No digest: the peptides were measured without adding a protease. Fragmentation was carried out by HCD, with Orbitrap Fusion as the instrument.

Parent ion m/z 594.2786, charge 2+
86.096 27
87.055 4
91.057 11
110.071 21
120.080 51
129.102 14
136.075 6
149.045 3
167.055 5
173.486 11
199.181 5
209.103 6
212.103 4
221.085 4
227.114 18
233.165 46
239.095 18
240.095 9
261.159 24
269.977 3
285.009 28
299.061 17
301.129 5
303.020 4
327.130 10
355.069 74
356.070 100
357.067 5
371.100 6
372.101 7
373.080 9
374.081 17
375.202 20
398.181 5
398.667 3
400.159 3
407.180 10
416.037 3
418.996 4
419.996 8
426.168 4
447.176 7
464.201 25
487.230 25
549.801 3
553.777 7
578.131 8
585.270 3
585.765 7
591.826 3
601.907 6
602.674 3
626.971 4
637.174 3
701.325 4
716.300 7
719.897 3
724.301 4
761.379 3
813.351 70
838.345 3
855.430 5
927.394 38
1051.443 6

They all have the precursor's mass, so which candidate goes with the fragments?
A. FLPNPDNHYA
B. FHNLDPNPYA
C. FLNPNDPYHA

Choose C, FLNPNDPYHA.

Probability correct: 0.99
Annotated peaks:
- L/I immonium, 86.10
- N immonium, 87.06
- H immonium, 110.07
- F immonium, 120.08
- Y immonium, 136.08
- y2-H2O, 209.10
- internal-NP, 212.10
- y2, 227.11
- a2, 233.17
- b2, 261.16
- internal-YH, 301.13
- internal-PND, 327.13
- b3, 375.20
- internal-PYH, 398.18
- y7-NH3 2+, 398.67
- y7 2+, 407.18
- y8 2+, 464.20
- y4, 487.23
- prec-H2O 2+, 585.27
- prec-NH3 2+, 585.77
- b6, 701.33
- y6, 716.30
- internal-PNDPYH, 724.30
- y7, 813.35
- y8, 927.39